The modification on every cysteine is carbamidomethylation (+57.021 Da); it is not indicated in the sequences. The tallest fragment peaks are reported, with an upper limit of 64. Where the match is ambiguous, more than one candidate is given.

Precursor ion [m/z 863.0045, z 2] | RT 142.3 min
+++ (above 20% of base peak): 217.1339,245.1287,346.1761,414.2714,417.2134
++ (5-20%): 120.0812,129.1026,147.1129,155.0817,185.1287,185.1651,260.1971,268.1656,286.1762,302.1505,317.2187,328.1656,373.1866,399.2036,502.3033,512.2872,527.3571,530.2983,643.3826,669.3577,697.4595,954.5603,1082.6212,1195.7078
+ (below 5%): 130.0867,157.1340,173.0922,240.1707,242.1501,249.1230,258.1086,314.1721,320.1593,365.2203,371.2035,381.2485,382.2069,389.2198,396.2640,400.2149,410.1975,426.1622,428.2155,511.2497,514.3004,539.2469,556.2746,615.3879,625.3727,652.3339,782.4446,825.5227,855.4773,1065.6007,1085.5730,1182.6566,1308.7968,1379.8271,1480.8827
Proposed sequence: PFTALLQEQGIIPGIK
Conf.: 0.99
Not ruled out: none
PTMs: none
Formula: C81H133N19O22
Calculated mass: 1723.9873 Da
Share of listed intensity explained: 87%
Bond coverage: 14 of 15
Ions assigned: 414.2714 y4; 217.1339 a2; 417.2134 b4; 245.1287 b2; 346.1761 b3; 399.2036 b4-H2O; 530.2983 b5; 328.1656 b3-H2O; 268.1656 int(IPG); 527.3571 y5; 155.0817 int(PG); 502.3033 a5; 1195.7078 y11; 1082.6212 y10; 147.1129 y1; 286.1762 int(TAL); 954.5603 y9; 185.1287 int(AL); 643.3826 b6; 260.1971 y2; 317.2187 y3; 120.0812 Imm-F; 302.1505 int(FTA-H2O); 697.4595 y7; 512.2872 b5-H2O; 129.1026 y1-H2O; 157.1340 int(AL-CO); 242.1501 int(LQ); 173.0922 int(TA); 1308.7968 y12; 615.3879 a6; 1065.6007 y10-NH3; 825.5227 y8; 1085.5730 b10; 389.2198 a4; 1480.8827 y14; 130.0867 y1-NH3; 249.1230 int(FT); 396.2640 y4-H2O; 1379.8271 y13; 258.1086 int(QE); 428.2155 int(EQGI); 381.2485 int(GIIP); 320.1593 int(FTA); 625.3727 b6-H2O

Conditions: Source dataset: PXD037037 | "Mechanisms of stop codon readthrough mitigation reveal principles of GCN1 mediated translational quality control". Organisms in this study: Caenorhabditis elegans and Homo sapiens. Proteolysis: trypsin. The fragmentation method was HCD, and the measurements were made on Q Exactive HF.